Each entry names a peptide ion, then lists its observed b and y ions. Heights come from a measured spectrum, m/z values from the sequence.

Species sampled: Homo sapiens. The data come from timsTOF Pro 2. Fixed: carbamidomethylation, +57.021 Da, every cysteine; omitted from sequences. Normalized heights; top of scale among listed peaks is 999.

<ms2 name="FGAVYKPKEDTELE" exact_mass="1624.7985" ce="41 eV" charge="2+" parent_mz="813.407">
<MZ>261.14 276.13 375.20 538.27 606.26 666.36 735.30 763.41 960.45 1088.55 1135.58 1236.63 1251.61 1365.67</MZ>
<abundance>479 999 439 697 548 97 705 290 318 246 350 129 254 516</abundance>
<label>"y2" "b3" "b4" "b5" "y5" "b6" "y6" "b7" "y8" "y9" "b10" "b11" "y10" "b12"</label>
</ms2>

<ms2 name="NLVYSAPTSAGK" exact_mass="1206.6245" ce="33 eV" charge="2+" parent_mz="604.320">
<MZ>228.13 275.17 327.20 362.20 463.25 490.27 560.30 577.30 631.34 718.37 881.44 980.50</MZ>
<abundance>590 455 449 455 613 383 999 275 495 396 907 596</abundance>
<label>"b2" "y3" "b3" "y4" "y5" "b4" "y6" "b5" "y7" "y8" "y9" "y10"</label>
</ms2>

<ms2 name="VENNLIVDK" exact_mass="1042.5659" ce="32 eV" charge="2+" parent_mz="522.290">
<MZ>361.21 457.20 474.29 570.29 587.38 701.42 815.46 897.47 944.50</MZ>
<abundance>607 788 558 798 730 401 563 999 598</abundance>
<label>"y3" "b4" "y4" "b5" "y5" "y6" "y7" "b8" "y8"</label>
</ms2>

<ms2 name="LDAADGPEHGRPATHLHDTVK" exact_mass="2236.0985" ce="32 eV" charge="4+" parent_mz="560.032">
<MZ>229.12 347.23 371.19 486.22 559.80 560.26 599.31 666.36 712.40 734.89 849.46 876.45 933.96 969.48 1021.54</MZ>
<abundance>753 648 653 708 919 311 999 642 748 642 397 728 557 542 115</abundance>
<label>"b2" "y3" "b4" "b5" "y10²⁺" "b11²⁺" "y5" "y12²⁺" "y6" "y13²⁺" "y7" "y16²⁺" "y17²⁺" "y18²⁺" "y9"</label>
</ms2>

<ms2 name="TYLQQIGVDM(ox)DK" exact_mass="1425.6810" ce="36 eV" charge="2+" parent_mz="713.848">
<MZ>262.14 265.12 680.29 793.38 921.43 1049.49</MZ>
<abundance>901 999 67 600 386 282</abundance>
<label>"y2" "b2" "y6" "y7" "y8" "y9"</label>
</ms2>

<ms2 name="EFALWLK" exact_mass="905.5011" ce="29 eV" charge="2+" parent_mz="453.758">
<MZ>260.20 446.28 559.36 630.40 777.47</MZ>
<abundance>528 821 368 999 417</abundance>
<label>"y2" "y3" "y4" "y5" "y6"</label>
</ms2>

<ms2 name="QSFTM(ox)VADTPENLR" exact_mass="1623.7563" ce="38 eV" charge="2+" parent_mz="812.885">
<MZ>363.17 628.34 710.32 729.39 844.42 915.45 1014.52</MZ>
<abundance>441 999 686 638 699 839 368</abundance>
<label>"b3" "y5" "b6" "y6" "y7" "y8" "y9"</label>
</ms2>

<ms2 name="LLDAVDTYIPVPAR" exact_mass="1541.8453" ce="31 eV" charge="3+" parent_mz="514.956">
<MZ>342.20 343.21 413.24 442.28 512.31 539.33 627.33 652.41 728.38 815.48 891.45 916.53 1004.53 1031.55 1201.66</MZ>
<abundance>118 243 112 40 95 999 64 77 114 50 71 119 52 50 72</abundance>
<label>"b3" "y3" "b4" "y4" "b5" "y5" "b6" "y6" "b7" "y7" "b8" "y8" "b9" "y9" "y11"</label>
</ms2>

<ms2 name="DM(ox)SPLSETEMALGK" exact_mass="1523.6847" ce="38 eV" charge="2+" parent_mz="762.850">
<MZ>263.07 350.10 388.26 560.24 647.27 749.39 878.43 965.46 1078.54 1175.60 1262.63</MZ>
<abundance>536 491 580 451 334 342 359 266 266 999 359</abundance>
<label>"b2" "b3" "y4" "b5" "b6" "y7" "y8" "y9" "y10" "y11" "y12"</label>
</ms2>

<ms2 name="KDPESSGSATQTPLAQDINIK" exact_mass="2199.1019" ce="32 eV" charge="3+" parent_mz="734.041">
<MZ>260.20 374.24 401.23 480.72 487.32 506.30 544.75 556.82 557.26 595.27 602.35 643.80 644.29 700.34 701.31 730.41 735.86 788.34 801.45 857.40 859.38 914.53 960.43 1011.58 1027.51 1088.49 1112.63 1189.53</MZ>
<abundance>220 251 350 431 264 999 471 452 157 918 544 570 316 510 431 395 314 225 573 361 209 175 154 314 437 259 149 358</abundance>
<label>"y2" "y3" "y7²⁺" "b10²⁺" "y4" "y9²⁺" "b11²⁺" "y10²⁺" "b5" "b12²⁺" "y5" "b13²⁺" "b6" "b14²⁺" "b7" "y6" "b15²⁺" "b8" "y7" "b17²⁺" "b9" "y8" "b10" "y9" "b20²⁺" "b11" "y10" "b12"</label>
</ms2>